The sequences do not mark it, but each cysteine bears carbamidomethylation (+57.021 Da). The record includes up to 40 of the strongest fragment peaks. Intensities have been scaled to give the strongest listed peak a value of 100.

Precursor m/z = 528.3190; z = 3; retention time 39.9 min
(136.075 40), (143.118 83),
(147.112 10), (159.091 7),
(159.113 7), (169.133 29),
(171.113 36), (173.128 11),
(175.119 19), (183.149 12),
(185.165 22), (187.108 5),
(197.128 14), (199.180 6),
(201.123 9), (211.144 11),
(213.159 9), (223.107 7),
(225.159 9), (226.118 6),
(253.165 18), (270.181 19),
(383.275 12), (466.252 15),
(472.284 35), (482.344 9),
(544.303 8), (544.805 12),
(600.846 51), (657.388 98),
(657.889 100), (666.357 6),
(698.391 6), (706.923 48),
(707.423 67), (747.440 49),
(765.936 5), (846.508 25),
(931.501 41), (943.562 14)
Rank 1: GLVLLRPPASLQYR
Estimated probability: 99%
Modified residues: none
Formula: C73H123N21O18
Bonds covered: 7 of 13
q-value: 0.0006
Protein's organism: Homo sapiens
Residues the ladder does not order: G1-L2, P7-A9, S10-Y13
Interpreted peaks: 136.075: immonium Y, 143.118: a2, 171.113: b2, 173.128: SL-CO internal, 175.119: y1, 185.165: LV-CO internal, 201.123: SL internal, 213.159: LV internal, 270.181: b3, 383.275: LLR internal, 466.252: y8^2+, 482.344: VLLR internal, 544.303: y9^2+, 600.846: y10^2+, 657.388: y11^2+, 657.889: y11^2+ isotope, 666.357: y5, 706.923: y12^2+, 707.423: y12^2+ isotope, 931.501: y8

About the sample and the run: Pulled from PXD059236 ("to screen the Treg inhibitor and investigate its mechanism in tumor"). Species: Homo sapiens. Experimental condition: strain: HEK293T expressing RUNX1-Clu-Myc; genotype: overexpression of RUNX1-Clu-Myc; treatment: MG132 then Lanatoside C; dose: MG132 5 µM; time: MG132 1 h, then Lanatoside C 6 h. Cleavage enzyme: trypsin. Tandem mass spectra were obtained on Orbitrap Fusion Lumos by means of HCD fragmentation.